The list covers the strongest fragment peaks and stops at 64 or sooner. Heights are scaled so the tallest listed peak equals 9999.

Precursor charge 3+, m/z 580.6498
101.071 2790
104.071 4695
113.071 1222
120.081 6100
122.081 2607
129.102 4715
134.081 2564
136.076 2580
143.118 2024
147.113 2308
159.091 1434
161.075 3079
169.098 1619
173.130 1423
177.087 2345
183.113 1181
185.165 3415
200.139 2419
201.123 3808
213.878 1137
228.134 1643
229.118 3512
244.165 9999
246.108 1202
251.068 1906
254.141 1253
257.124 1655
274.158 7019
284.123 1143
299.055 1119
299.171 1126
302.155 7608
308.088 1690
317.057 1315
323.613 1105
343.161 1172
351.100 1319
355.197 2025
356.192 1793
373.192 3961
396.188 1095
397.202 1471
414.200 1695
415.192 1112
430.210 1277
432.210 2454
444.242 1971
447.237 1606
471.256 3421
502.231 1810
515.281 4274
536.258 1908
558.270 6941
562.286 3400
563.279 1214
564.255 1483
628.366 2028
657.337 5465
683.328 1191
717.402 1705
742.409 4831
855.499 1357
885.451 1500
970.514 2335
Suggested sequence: (cam)-MIAGQVLDINLAAEPK
Match confidence: 0.75
Neutral mass: 1738.928 Da
Annotated peaks:
| m/z | ion |
|---|---|
| 147.113 | y1 |
| 244.165 | y2 |
| 444.242 | y4 |
| 515.281 | y5 |
| 628.366 | y6 |
| 742.409 | y7 |
| 855.499 | y8 |
| 970.514 | y9 |
| 302.155 | b2 |
| 373.192 | b3 |
| 430.210 | b4 |
| 558.270 | b5 |
| 657.337 | b6 |
| 885.451 | b8 |
| 129.102 | y1-H2O |
| 355.197 | y3-H2O |
| 161.075 | a1 |
| 274.158 | a2 |
| 200.139 | int. QV-CO |
| 201.123 | int. LD-CO |
| 228.134 | int. QV |
| 229.118 | int. LD |
| 257.124 | int. AGQ |
| 299.171 | int. NLA |
| 343.161 | int. DIN |
| 356.192 | int. AGQV |
| 101.071 | immonium Q |

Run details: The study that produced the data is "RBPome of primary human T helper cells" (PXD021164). organism=Homo sapiens. Sample details: material: CD4+ T helper cells (TH0 culture); treatment: UV crosslinking; extract: oligo-dT RNA interactome capture eluate, RNase treated. For digestion, trypsin was used. Peptides were fragmented with HCD and the spectra were recorded on Q Exactive HF.